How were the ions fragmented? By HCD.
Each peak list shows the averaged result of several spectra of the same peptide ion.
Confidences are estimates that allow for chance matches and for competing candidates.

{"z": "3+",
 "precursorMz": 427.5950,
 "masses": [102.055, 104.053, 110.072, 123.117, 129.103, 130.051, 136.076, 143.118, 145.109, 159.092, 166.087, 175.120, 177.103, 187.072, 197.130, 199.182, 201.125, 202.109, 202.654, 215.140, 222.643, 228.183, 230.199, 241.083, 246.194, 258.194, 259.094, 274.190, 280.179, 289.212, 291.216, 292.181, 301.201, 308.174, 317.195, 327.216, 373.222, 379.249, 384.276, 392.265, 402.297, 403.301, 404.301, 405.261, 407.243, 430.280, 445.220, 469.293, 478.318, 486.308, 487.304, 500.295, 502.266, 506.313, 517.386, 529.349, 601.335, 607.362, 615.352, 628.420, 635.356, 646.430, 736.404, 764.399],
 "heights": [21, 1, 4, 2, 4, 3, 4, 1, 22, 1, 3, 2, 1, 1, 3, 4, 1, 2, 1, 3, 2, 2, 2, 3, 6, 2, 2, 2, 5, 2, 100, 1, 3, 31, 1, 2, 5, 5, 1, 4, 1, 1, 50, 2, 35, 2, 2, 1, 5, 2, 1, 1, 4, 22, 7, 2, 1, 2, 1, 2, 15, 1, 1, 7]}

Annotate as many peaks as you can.
291.216 [y1] | 404.301 [y2] | 202.654 [y2^2+] | 517.386 [y3] | 646.430 [y4] | 292.181 [y6^3+] | 487.304 [y7^2+] | 308.174 [b1] | 407.243 [b2] | 506.313 [b3] | 635.356 [b4] | 764.399 [b5] | 274.190 [y1-17] | 628.420 [y4-18] | 280.179 [a1] | 379.249 [a2] | 478.318 [a3] | 607.362 [a4] | 736.404 [a5] | 241.083 [int(EE-18)] | 259.094 [int(EE)] | 102.055 [E immonium] | 136.076 [Y immonium] | 145.109 [tag ion]

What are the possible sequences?
(itraq4)-YVVEELIK(itraq4)
Estimated confidence: 0.99
Other contenders: nothing close